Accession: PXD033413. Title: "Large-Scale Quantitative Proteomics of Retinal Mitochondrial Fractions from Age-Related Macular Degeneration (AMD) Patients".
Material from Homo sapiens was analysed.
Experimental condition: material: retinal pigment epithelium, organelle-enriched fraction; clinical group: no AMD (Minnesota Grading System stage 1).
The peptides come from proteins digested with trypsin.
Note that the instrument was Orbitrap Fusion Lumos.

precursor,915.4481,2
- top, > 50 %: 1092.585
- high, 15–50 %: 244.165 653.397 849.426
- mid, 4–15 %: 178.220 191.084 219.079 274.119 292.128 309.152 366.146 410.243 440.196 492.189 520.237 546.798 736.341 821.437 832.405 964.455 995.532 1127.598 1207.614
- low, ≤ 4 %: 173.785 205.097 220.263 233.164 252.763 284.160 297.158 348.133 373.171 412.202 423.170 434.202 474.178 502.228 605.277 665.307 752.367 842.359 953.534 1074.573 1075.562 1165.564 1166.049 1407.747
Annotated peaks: 191.084 = a2; 205.097 = int FG; 219.079 = b2; 244.165 = y2; 274.119 = int FGS-H2O; 292.128 = int FGS; 309.152 = int PPN; 348.133 = b3-H2O; 366.146 = b3; 373.171 = int GSLD; 423.170 = b4; 440.196 = int PPNM; 492.189 = b5-H2O; 546.798 = y10++; 605.277 = b6-H2O; 653.397 = y6; 665.307 = int PPNMPQ; 995.532 = y9; 1075.562 = y10-NH3; 1092.585 = y10; 1207.614 = y11; 1407.747 = y13
Possible peptides:
#1 SMFGSLDPPNMPQALPK - confident, 99%
Mods: none | Matched intensity: 66% | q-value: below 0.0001 | Source protein: Phosphoinositide 3-kinase regulatory subunit 4 (PIK3R4, Q99570) | Organism: Homo sapiens | Precursor neutral mass: 1828.882 Da | Order not shown by the fragments: S1-M2, S5-L6, P9-M11, P12-L15, P16-K17